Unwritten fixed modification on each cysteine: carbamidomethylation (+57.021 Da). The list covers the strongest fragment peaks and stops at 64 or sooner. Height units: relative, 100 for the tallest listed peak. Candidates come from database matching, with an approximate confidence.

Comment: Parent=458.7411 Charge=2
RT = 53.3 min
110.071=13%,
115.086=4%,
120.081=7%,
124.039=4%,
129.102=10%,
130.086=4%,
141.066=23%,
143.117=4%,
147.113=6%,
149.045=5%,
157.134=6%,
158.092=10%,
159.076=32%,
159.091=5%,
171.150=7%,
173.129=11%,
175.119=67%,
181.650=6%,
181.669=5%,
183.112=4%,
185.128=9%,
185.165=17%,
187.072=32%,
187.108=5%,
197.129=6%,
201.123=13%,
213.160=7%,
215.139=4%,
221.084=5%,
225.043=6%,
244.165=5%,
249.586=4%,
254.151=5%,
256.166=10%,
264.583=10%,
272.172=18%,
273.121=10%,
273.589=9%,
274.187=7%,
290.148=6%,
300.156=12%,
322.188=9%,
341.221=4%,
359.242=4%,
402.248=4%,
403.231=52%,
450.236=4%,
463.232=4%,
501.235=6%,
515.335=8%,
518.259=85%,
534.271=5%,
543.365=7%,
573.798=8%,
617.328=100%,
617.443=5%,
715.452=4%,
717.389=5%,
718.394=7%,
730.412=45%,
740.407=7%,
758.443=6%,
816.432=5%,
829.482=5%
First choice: GEIVDIDR - confident
Calculated mass: 915.4662 Da | Mass error: +1.6 ppm | Explained intensity: 59% | Bond coverage: 6 of 7 | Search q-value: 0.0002 | Protein: Uncharacterized protein Rv2286c (Rv2286c, P9WLE7) | Organism: Mycobacterium tuberculosis | Observed mass: 915.468 Da | Order not fixed by the main ion series: G1-E2
Fragment matches:
| m/z | ion |
|---|---|
| 617.33 | y5 |
| 518.26 | y4 |
| 175.12 | y1 |
| 403.23 | y3 |
| 730.41 | y6 |
| 159.08 | a2 |
| 187.07 | b2 |
| 185.17 | internal IV-CO |
| 300.16 | b3 |
| 158.09 | y1-NH3 |
| 273.12 | y2-NH3 |
| 213.16 | internal IV |
| 501.24 | y4-NH3 |
| 290.15 | y2 |

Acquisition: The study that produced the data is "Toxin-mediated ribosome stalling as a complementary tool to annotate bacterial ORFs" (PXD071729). Sample from Mycobacterium tuberculosis H37Rv. Proteins were subjected to digestion with trypsin. The mass spectrometer was Orbitrap Eclipse.